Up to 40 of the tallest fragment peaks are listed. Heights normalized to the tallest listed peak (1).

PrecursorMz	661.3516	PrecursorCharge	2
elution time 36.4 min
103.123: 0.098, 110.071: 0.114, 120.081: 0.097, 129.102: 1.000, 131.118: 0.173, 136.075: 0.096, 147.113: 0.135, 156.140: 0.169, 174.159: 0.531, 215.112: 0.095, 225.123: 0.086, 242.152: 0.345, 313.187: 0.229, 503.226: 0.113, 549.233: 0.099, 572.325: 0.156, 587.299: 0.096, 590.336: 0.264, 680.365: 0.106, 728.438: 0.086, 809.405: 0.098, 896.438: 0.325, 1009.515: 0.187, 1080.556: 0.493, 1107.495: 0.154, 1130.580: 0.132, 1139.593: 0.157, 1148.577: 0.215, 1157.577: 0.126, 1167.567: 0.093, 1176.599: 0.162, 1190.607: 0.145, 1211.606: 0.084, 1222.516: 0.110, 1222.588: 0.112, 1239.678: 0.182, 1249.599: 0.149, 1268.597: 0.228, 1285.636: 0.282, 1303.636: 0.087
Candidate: IQALSEAEAYVK
Confidence: firm, 99%
Alternatives: n/a
Modifications: none
Molecular formula: C59H96N14O20
Calculated mass: 1320.6925 Da
Error: -2.9 ppm
Explained intensity: 44%
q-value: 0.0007
Assignments:
129.102  y1-H2O
1080.556  y10
242.152  b2
896.438  y8
313.187  b3
1009.515  y9
1190.607  y11-H2O
147.113  y1
1157.577  b11-H2O
680.365  y6
809.405  y7
136.075  Y immonium
225.123  b2-NH3

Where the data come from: Cleaved with trypsin.